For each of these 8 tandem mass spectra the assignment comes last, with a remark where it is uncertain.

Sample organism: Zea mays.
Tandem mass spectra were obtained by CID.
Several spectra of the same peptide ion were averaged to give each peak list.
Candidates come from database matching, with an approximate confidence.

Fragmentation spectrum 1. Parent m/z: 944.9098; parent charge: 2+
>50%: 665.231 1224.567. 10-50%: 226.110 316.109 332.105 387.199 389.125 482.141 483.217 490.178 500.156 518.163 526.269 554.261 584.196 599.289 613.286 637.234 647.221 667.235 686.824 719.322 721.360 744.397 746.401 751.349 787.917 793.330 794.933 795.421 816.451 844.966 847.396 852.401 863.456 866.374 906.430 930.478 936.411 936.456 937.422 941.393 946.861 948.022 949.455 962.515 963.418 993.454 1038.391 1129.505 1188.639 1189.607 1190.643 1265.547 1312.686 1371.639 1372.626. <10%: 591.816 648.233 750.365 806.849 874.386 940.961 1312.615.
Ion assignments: y10 at 1224.567, b6 at 665.231, b5-H2O at 500.156, b5 at 518.163, b6-H2O at 647.221, y11 isotope at 1372.626, y11 at 1371.639, a6 at 637.234, int. DSE at 332.105, b9 at 1038.391, a5 at 490.178, b4 at 389.125, b6-H2O isotope at 648.233
Leading candidate: ADDSEFPEFDFDIVDK
Reliability: fairly confident
Mods: none; Monoisotopic mass: 1887.8051 Da; Intensity explained: 36%; Residues whose order the peaks leave open: A1-S4, P7-F9, D10-K16

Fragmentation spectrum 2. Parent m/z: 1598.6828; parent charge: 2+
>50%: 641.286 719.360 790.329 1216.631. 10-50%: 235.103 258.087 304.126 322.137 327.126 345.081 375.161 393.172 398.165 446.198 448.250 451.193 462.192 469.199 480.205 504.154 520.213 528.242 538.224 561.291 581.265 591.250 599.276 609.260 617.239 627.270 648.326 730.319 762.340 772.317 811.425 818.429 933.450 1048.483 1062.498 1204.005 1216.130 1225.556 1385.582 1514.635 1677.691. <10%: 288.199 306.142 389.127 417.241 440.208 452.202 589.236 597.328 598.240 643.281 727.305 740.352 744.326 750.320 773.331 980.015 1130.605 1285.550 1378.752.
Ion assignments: b7 at 790.329, y7 at 719.360, b6-H2O at 609.260, b6 at 627.270, y6 at 648.326, b7-H2O at 772.317, y8 at 818.429, b4-H2O at 375.161, int. PC[Carbamidomethyl]MD at 504.154, int. PC[Carbamidomethyl]MDI at 617.239, b3-H2O at 304.126, a7 at 762.340, y20^2+ at 1204.005, a6 at 599.276, y5 at 561.291, b5-H2O at 462.192, y14 at 1677.691, int. PC[Carbamidomethyl]MDIL at 730.319, b3 at 322.137, y12 at 1385.582, b4 at 393.172, b2 at 235.103, y10 at 1062.498, b5 at 480.205, y9 at 933.450, int. ASFY at 469.199, int. SFY at 398.165, int. PC[Carbamidomethyl] at 258.087, y13 at 1514.635, y11 at 1225.556, b7-H2O isotope at 773.331, y21^2+ at 1285.550, y3 at 417.241, a5 at 452.202, y2 at 288.199, int. PC[Carbamidomethyl]M at 389.127, int. ASF at 306.142
Leading candidate: AYSASFYPC[Carbamidomethyl]MDILYEC[Carbamidomethyl]YEDVASGSEIR
Reliability: confident
Mods: carbamidomethylation on C9 and carbamidomethylation on C16; Monoisotopic mass: 3195.3511 Da; Intensity explained: 60%; Residues whose order the peaks leave open: A1-Y2, P8-L13, G23-S24, I26-R27

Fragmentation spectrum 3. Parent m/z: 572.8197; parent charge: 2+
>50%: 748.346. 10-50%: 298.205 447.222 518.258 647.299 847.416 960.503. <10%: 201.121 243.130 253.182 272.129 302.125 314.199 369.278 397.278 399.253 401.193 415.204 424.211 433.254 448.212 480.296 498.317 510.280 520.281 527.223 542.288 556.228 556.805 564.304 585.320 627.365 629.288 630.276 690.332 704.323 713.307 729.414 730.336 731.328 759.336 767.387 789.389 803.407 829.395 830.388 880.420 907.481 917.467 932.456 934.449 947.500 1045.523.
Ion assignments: y7 at 748.346, y8 at 847.416, y6 at 647.299, y5 at 518.258, y9 at 960.503, b3 at 298.205, y4 at 447.222, b4 at 397.278, y8-NH3 at 830.388, y7-NH3 at 731.328, y7-H2O at 730.336, y8-H2O at 829.395, b6 at 627.365, y6-H2O at 629.288, y8^2+ at 424.211, a4 at 369.278, y2-NH3 at 272.129, int. VTEA at 401.193, y6-NH3 at 630.276, prec-NH3^2+ at 564.304, int. LVT at 314.199, y8-H2O^2+ at 415.204, int. VT at 201.121, b5 at 498.317, b5-H2O at 480.296, int. TEA at 302.125
Leading candidate: ALLVTEAGTNR
Reliability: confident
Mods: none; Monoisotopic mass: 1143.6248 Da; Intensity explained: 84%; Residues whose order the peaks leave open: A1-L2, G8-R11

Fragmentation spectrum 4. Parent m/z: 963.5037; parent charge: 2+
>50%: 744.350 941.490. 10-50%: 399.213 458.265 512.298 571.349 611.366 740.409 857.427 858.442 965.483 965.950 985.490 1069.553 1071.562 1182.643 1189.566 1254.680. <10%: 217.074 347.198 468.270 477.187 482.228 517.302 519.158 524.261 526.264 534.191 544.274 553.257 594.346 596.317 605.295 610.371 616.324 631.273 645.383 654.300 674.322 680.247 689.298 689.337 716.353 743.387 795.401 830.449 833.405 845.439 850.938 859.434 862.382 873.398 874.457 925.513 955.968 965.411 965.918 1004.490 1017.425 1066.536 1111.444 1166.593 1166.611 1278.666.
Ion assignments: y9 at 941.490, b7 at 744.350, b9 at 985.490, b8 at 857.427, y10 at 1069.553, y5 at 571.349, y4 at 458.265, b8 isotope at 858.442, y11 at 1182.643, y7 at 743.387, b8 2nd isotope at 859.434, a7 at 716.353, b5-H2O at 526.264, b5 at 544.274
Leading candidate: ALIDMEALQPTGDLSPVR
Reliability: fairly confident
Mods: none; Monoisotopic mass: 1924.9928 Da; Intensity explained: 49%; Residues whose order the peaks leave open: A1-M5, E6-A7, P10-T11, G12-D13, S15-R18

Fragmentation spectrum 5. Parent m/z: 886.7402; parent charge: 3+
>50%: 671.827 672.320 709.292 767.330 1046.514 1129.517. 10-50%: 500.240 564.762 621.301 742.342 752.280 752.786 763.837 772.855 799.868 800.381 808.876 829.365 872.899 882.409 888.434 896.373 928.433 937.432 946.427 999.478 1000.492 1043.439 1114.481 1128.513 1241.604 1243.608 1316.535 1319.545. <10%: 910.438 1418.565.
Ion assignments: y7 at 767.330, y13^2+ at 709.292, b10 isotope at 1129.517, b12^2+ isotope at 672.320, b12^2+ at 671.827, b10 at 1128.513, b10^2+ at 564.762, y8 at 896.373, y9 at 1043.439, b11^2+ at 621.301, b11 at 1241.604, b14^2+ at 772.855, y10 at 1114.481, b8 at 928.433, b9 at 999.478, b15-NH3^2+ at 799.868, y12 at 1316.535, b9^2+ at 500.240, b17-H2O^2+ at 937.432, b17^2+ at 946.427, b7 at 829.365, b16-H2O^2+ at 872.899, b6 at 742.342, b15-NH3^2+ isotope at 800.381, b8-H2O at 910.438
Leading candidate: AYHEQLSVAEITN[Deamidated]SAFEPSSM[Oxidation]MAK
Reliability: tentative
Competing matches: AYHEQLSVAEITN[Deamidated]SAFEPSSMM[Oxidation]AK [tentative]

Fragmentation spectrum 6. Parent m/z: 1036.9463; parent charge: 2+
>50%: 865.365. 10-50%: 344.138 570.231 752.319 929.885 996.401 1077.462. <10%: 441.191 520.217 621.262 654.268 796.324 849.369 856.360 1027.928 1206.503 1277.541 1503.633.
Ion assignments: y15^2+ at 865.365, b5 at 570.231, y9 at 1077.462, y13^2+ at 752.319, b9 at 996.401, y16^2+ at 929.885, b3 at 344.138, y13 at 1503.633, prec-H2O^2+ at 1027.928, y5 at 621.262, y10 at 1206.503, b7 at 796.324, y15-H2O^2+ at 856.360, y7 at 849.369, b4 at 441.191, y4 at 520.217, y11 at 1277.541
Leading candidate: DVEPEPEAEPMDLTDEEK
Reliability: confident
Mods: none; Monoisotopic mass: 2071.8780 Da; Intensity explained: 98%; Residues whose order the peaks leave open: D1-V2, P6-E7, P10-M11, D12-L13, D15-K18

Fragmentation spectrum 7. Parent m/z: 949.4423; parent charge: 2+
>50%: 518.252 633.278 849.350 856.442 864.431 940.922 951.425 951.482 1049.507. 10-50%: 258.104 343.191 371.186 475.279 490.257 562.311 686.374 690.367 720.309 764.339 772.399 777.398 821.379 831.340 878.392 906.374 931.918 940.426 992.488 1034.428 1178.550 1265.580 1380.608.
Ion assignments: y8 at 864.431, y10 at 1049.507, prec-NH3^2+ at 940.922, b6 at 633.278, b5 at 518.252, b8 at 849.350, y7 at 777.398, y5 at 562.311, b3 at 258.104, prec-H2O^2+ at 940.426, b4 at 371.186, b7 at 720.309, y12 at 1265.580, a4 at 343.191, b10 at 1034.428, y13 at 1380.608, y6 at 690.367, y9 at 992.488, b8-H2O at 831.340, a5 at 490.257, b9 at 906.374, y11 at 1178.550, y4 at 475.279, y16^2+ at 878.392, y14^2+ at 764.339
Leading candidate: AADLFDSEGQSSQSNTIK
Reliability: confident
Mods: none; Monoisotopic mass: 1896.8701 Da; Intensity explained: 74%; Residues whose order the peaks leave open: N15-K18

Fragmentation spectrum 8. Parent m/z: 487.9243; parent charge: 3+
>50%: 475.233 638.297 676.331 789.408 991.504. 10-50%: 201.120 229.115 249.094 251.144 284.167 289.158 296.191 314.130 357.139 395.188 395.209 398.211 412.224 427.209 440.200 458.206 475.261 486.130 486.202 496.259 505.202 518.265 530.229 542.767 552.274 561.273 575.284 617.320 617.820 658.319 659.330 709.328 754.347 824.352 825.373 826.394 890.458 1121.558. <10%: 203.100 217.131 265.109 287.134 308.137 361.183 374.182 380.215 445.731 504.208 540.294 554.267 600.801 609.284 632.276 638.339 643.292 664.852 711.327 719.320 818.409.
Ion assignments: y5 at 676.331, y8 at 991.504, y6 at 789.408, a2 at 201.120, y8^2+ at 496.259, y7 at 890.458, y6^2+ at 395.209, y4 at 575.284, y3 at 412.224, y2 at 284.167, int. TYQH at 530.229, b11^2+ at 658.319, b2 at 229.115, y10^2+ at 617.320, int. TY at 265.109, y9^3+ at 374.182, y11-H2O^2+ at 664.852, b5-H2O at 554.267, int. TT at 203.100, y7^2+ at 445.731
Leading candidate: DLLETTLTYQHK
Reliability: confident
Mods: none; Monoisotopic mass: 1460.7511 Da; Intensity explained: 39%; Residues whose order the peaks leave open: D1-L2